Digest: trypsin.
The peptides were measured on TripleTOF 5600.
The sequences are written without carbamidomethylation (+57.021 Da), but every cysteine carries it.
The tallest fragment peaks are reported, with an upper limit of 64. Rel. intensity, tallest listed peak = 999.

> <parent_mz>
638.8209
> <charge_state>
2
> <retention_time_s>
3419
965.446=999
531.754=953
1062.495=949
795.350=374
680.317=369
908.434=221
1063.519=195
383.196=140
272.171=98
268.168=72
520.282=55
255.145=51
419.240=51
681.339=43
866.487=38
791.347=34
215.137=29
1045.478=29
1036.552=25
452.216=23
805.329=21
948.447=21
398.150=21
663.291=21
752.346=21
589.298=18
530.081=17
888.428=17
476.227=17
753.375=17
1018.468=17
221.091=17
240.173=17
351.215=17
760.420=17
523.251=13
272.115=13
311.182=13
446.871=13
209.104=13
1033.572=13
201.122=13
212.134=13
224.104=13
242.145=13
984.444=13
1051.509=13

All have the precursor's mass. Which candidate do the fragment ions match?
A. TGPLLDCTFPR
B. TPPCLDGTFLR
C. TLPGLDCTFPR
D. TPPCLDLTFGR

Answer: C
How many b and y ions does each candidate match? 6 for A, 0 for B, 10 for C and 0 for D.

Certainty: 0.99
Labelled peaks: 272.17 = y_2 | 419.24 = y_3 | 520.28 = y_4 | 680.32 = y_5 | 795.35 = y_6 | 908.43 = y_7 | 965.45 = y_8 | 1062.50 = y_9 | 531.75 = y_9 2+ | 215.14 = b_2 | 255.15 = y_2-NH3 | 663.29 = y_5-NH3 | 1045.48 = y_9-NH3 | 523.25 = y_9-NH3 2+